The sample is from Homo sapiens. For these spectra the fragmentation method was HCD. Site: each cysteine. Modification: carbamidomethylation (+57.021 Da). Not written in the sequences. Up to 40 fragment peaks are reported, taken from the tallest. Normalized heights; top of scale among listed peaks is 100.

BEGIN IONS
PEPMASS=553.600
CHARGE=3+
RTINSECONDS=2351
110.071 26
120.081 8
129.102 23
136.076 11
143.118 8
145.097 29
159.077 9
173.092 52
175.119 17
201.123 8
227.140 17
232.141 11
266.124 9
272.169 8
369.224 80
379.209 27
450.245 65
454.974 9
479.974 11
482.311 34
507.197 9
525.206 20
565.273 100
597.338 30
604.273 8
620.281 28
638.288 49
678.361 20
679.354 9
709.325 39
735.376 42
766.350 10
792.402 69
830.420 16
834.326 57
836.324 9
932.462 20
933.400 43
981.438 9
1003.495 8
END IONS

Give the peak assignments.
y5	565.27
y8	792.40
y4	450.25
b6	638.29
y7	735.38
b7	709.33
b6-H2O	620.28
y3	379.21
imm H	110.07
y6	678.36
y10-H2O	932.46
b5	525.21
y1	175.12
y2	232.14
b8	766.35
internal GT	159.08
b11	981.44
b5-H2O	507.20
b2	266.12
internal SL	201.12
imm F	120.08
y11-H2O	1003.50

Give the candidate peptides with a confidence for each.
HQDGSLAGTGGLDAFGR, 0.99

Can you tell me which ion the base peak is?
The ion y5 accounts for m/z 565.273: the last 5 residues (DAFGR), charge 1+.

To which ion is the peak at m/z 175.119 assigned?
The ion y1 gives the peak at m/z 175.119; it corresponds to the last residue (R), charge 1+.

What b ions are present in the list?
b2, b5, b6, b7, b8 and b11.